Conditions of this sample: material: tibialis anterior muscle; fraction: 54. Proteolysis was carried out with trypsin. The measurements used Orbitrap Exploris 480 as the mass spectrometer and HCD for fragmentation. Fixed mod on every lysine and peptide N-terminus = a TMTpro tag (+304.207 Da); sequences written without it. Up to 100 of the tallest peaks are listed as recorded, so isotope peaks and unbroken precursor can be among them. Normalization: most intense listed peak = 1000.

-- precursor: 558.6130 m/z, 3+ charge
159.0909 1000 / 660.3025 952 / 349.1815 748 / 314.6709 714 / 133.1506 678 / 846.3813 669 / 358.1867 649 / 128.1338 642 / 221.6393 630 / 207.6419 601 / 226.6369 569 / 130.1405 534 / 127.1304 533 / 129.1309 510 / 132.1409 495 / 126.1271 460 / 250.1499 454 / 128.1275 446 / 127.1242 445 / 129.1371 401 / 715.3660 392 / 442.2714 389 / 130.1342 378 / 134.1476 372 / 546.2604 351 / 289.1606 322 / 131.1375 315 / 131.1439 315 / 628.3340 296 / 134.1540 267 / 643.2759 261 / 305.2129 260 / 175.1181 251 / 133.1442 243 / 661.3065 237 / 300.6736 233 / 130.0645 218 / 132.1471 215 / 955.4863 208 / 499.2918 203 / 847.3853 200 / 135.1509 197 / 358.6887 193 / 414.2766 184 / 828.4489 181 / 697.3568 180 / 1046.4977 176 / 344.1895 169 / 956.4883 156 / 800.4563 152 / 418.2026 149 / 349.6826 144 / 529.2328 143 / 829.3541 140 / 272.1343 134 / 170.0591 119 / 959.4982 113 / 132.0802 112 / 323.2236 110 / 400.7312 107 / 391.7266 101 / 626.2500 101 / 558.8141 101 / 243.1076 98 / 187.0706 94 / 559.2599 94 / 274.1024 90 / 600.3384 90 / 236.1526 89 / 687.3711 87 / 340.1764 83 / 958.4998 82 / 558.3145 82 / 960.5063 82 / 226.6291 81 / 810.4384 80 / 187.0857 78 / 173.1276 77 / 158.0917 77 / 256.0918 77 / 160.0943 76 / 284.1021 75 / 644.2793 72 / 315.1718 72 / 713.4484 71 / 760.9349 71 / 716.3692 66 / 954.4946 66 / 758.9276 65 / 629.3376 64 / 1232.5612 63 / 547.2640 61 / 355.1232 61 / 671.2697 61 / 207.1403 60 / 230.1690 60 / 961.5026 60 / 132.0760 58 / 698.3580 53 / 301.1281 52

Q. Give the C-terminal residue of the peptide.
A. R, that is, arginine.

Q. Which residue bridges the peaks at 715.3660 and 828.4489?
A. The two peaks differ by 113.0829; this matches leucine or isoleucine (L/I), residue mass 113.0841.

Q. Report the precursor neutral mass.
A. It comes to 1672.817 Da, via (m/z − 1.00728) × 3.

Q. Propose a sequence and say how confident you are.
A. HGESLWNQENR, confident, 99%

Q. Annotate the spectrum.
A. y1 at 175.12, y2 at 289.16, y3 at 418.20, y4 at 546.26, y5 at 660.30, y6 at 846.38, y8 at 1046.50, y10 at 1232.56, b1 at 442.27, b1^2 at 221.64, b2 at 499.29, b2^2 at 250.15, b3 at 628.33, b3^2 at 314.67, b4 at 715.37, b4^2 at 358.19, b5 at 828.45, y1-NH3 at 158.09, y2-NH3 at 272.13, y4-NH3 at 529.23, y5-NH3 at 643.28, y6-NH3 at 829.35, b4-H2O at 697.36, b4-H2O^2 at 349.18, b5-H2O at 810.44, a1 at 414.28, a3 at 600.34, a4 at 687.37, a5 at 800.46, internal-GE at 187.07, internal-NQ at 243.11, internal-GES-H2O at 256.09, internal-GES at 274.10, internal-WN at 301.13, Imm-W at 159.09, tag ion at 305.21, tag reporter at 126.13, tag reporter at 127.12, tag reporter at 127.13, tag reporter at 128.13, tag reporter at 128.13, tag reporter at 129.13, tag reporter at 129.14, tag reporter at 130.13, tag reporter at 130.14, tag reporter at 131.14, tag reporter at 131.14, tag reporter at 132.14, tag reporter at 132.15, tag reporter at 133.14, tag reporter at 133.15, tag reporter at 134.15, tag reporter at 134.15, tag reporter at 135.15, Imm-W isotope at 160.09, b3^2 isotope at 315.17, b4-H2O^2 isotope at 349.68, b4^2 isotope at 358.69, y4 isotope at 547.26, b3 isotope at 629.34, y5-NH3 isotope at 644.28, y5 isotope at 661.31, b4-H2O isotope at 698.36, b4 isotope at 716.37, y6 isotope at 847.39

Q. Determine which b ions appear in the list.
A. b1, b2, b3, b4 and b5.

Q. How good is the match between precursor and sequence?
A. The mass error is -4.2 ppm, as the calculated m/z is 558.6154.

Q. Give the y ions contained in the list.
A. y1, y2, y3, y4, y5, y6, y8 and y10.

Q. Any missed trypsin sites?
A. Missed cleavages: none.